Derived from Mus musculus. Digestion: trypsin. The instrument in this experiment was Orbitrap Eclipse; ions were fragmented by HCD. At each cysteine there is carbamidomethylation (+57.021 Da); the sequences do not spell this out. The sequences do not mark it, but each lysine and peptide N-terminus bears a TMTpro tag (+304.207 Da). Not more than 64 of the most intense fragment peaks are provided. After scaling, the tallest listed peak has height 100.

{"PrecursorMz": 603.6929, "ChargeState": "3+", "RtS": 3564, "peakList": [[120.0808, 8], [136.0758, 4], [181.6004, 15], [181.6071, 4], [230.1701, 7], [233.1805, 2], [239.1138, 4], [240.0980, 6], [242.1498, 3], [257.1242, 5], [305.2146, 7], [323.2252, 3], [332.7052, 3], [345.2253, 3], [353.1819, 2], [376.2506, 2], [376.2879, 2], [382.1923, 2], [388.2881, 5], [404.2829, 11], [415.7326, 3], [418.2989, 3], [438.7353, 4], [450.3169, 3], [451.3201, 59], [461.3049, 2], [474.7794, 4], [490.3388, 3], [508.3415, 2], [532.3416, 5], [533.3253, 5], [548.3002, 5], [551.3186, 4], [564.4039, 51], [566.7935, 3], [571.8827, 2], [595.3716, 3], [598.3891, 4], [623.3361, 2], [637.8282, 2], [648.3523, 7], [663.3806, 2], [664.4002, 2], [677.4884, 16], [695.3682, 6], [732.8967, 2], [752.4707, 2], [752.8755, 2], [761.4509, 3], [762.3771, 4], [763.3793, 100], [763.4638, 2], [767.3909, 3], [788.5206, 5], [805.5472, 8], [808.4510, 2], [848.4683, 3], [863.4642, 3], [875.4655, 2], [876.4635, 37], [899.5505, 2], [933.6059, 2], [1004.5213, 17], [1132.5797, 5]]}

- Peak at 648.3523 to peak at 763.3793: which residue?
  The match is aspartate (D): gap 115.0270, residue mass 115.0269.

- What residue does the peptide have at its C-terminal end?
  K (lysine).

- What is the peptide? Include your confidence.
  #1 VEDDIQQLLK (0.99)

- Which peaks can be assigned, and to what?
  y1+: 451.3201
y2+: 564.4039
y3+: 677.4884
y4+: 805.5472
y5+: 933.6059
b1+: 404.2829
b2+: 533.3253
b3+: 648.3523
b4+: 763.3793
b5+: 876.4635
b6+: 1004.5213
b7+: 1132.5797
y4-NH3+: 788.5206
a1+: 376.2879
a5+: 848.4683
int. IQ: 242.1498
int. QQ: 257.1242
cleaved tag: 305.2146

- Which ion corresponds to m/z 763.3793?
  The m/z 763.3793 peak is b4+, meaning the first 4 residues (VEDD), charge 1+.

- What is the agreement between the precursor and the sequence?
  Using the theoretical m/z of 603.6920, one obtains an error of +1.6 ppm.

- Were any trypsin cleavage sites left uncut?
  Count: 0.